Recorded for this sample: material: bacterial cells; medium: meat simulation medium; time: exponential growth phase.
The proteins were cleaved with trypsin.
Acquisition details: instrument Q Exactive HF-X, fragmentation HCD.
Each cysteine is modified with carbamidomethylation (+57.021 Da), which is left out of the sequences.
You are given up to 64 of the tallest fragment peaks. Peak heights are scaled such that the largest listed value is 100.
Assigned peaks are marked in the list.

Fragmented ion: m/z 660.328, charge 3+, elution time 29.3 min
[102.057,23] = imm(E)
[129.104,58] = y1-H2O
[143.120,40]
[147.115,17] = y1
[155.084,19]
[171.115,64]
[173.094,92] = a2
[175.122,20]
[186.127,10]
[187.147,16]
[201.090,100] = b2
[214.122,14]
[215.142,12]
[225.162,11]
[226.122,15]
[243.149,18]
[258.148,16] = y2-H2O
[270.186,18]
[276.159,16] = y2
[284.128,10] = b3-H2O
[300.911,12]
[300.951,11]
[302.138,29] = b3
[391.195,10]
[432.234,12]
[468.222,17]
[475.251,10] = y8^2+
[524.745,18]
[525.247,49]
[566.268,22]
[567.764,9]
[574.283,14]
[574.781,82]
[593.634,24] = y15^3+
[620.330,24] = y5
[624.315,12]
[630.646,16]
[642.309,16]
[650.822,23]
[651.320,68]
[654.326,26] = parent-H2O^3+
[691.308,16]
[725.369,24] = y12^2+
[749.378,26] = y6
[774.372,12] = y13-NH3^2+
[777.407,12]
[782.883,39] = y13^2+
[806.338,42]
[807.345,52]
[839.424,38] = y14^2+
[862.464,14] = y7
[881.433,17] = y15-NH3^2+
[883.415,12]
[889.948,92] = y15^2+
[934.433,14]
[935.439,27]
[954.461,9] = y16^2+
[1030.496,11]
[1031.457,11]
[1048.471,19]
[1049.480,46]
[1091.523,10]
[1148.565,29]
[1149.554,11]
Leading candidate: AETLDNKEESLESKEEK
Confidence in the match: confident
Mods: none | Formula: C81H135N21O36 | Backbone bonds with an ion: 11 of 16 | Neutral mass: 1977.962 Da | Residues the ladder does not order: N6-E9, S13-E15